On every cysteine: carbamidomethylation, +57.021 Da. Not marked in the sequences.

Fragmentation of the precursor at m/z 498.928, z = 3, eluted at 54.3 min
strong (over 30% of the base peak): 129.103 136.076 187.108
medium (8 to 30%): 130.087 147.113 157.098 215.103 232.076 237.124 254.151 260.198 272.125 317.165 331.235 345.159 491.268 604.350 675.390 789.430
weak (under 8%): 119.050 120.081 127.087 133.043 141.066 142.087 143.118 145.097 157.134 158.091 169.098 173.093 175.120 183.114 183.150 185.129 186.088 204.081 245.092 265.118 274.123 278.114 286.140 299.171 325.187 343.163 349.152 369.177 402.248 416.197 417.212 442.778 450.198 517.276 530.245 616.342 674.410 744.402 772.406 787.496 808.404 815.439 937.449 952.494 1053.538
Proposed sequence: GVDVATYNALCAIK
Confidence in the match: very strong, 99%
Lower-ranked matches: n/a
Modified residues: only the fixed ones; Chemical formula: C65H107N17O21S; Theoretical neutral mass: 1493.7548 Da; Intensity explained: 80%; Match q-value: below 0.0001; Observed mass: 1493.762 Da; Residues whose order the peaks leave open: G1-V2, V4-A5
Peak identities: 147.113 [y1+], 260.198 [y2+], 331.235 [y3+], 491.268 [y4+], 604.350 [y5+], 675.390 [y6+], 789.430 [y7+], 952.494 [y8+], 1053.538 [y9+], 157.098 [b2+], 272.125 [b3+], 130.087 [y1-NH3+], 772.406 [y7-NH3+], 129.103 [a2+], 145.097 [int. AT-CO], 157.134 [int. AL-CO], 158.091 [int. NA-CO], 173.093 [int. AT], 185.129 [int. AL], 186.088 [int. NA], 187.108 [int. VD-CO], 204.081 [int. CA-CO], 215.103 [int. VD], 232.076 [int. CA], 237.124 [int. TY-CO], 265.118 [int. TY], 274.123 [int. LC], 278.114 [int. YN], 286.140 [int. DVA], 299.171 [int. NAL], 345.159 [int. ALC], 349.152 [int. YNA], 416.197 [int. ALCA], 450.198 [int. ATYN], 133.043 [immonium C(cam)], 136.076 [immonium Y]

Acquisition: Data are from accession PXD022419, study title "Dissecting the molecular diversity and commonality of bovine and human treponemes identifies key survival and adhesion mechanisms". Recorded for this sample: material: cell pellet. Protein cleavage by trypsin. The instrument used was Q Exactive.